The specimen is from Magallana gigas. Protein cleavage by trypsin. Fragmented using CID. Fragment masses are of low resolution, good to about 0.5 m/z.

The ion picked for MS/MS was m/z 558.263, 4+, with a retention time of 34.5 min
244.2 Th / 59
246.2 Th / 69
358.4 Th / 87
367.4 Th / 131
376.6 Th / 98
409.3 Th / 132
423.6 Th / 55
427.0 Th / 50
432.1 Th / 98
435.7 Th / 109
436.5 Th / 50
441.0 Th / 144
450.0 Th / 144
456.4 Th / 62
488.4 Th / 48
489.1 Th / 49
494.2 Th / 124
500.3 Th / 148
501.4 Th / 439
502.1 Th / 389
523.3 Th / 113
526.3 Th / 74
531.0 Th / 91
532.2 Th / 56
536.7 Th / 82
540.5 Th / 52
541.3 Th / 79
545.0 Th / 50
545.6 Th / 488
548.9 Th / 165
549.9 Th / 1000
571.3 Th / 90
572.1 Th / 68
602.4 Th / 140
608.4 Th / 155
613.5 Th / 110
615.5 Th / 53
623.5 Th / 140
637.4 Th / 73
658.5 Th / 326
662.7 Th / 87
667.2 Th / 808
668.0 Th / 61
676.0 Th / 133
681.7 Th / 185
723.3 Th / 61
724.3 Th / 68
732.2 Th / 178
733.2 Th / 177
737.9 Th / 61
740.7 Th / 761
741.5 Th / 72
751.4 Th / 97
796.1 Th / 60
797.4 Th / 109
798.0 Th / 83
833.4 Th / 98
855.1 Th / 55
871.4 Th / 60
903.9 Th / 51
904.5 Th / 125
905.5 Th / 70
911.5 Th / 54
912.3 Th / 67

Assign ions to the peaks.
667.2: y(11)^2, 740.7: y(12)^2, 545.6: y(9)^2, 681.7: y(16)^3, 608.4: b(15)^3, 450.0: b(7)^2, 623.5: y(10)^2 or b(5), 409.3: y(3), 494.2: y(12)^3, 523.3: y(4), 797.4: b(13)^2, 376.6: b(6)^2, 751.4: b(6), 571.3: b(9)^2, 637.4: y(5), 246.2: y(2), 911.5: b(15)^2

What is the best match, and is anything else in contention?
1. STRYDQFSRPPEENNYAR (confidence 99%)

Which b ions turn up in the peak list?
b6, b7, b9, b13 and b15.

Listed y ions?
y2, y3, y4, y5, y9, y11, y12 and y16.

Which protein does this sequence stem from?
SH3 domain-containing protein (A0A8W8NMK0), residues 559 to 576; it is shared, with other genes numbering 2.